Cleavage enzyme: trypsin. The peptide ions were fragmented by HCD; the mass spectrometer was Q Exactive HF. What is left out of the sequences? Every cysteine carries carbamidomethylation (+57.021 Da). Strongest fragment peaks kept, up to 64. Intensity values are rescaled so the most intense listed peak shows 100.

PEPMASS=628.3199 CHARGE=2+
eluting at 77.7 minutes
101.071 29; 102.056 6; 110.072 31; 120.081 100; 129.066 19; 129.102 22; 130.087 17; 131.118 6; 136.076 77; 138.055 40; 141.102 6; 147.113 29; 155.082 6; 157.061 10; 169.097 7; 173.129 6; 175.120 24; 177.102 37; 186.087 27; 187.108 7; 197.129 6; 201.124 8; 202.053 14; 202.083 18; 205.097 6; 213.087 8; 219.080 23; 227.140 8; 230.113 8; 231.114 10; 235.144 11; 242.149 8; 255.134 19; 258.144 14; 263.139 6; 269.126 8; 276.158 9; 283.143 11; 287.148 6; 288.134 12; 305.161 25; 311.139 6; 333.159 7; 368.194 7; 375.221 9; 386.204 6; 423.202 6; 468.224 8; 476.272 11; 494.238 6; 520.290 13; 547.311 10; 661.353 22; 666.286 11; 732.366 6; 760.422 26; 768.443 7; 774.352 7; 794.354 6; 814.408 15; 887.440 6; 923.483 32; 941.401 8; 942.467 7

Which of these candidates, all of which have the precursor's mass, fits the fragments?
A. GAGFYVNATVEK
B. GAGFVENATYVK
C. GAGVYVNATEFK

A, i.e. GAGFYVNATVEK.

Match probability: 0.99
Matched peaks: {"a2+": 101.07, "Imm-E": 102.06, "Imm-F": 120.08, "b2+": 129.07, "y1-H2O+": 129.10, "y1-NH3+": 130.09, "Imm-Y": 136.08, "y1+": 147.11, "internal-TV-CO": 173.13, "internal-GF-CO": 177.10, "b3+": 186.09, "internal-TV": 201.12, "internal-GF": 205.10, "internal-YV-CO": 235.14, "y2-H2O+": 258.14, "internal-YV": 263.14, "y2+": 276.16, "internal-FY-CO": 283.14, "a4+": 305.16, "internal-FY": 311.14, "b4+": 333.16, "y3+": 375.22, "internal-VNAT": 386.20, "y4+": 476.27, "y5+": 547.31, "y6+": 661.35, "y7+": 760.42, "y8+": 923.48}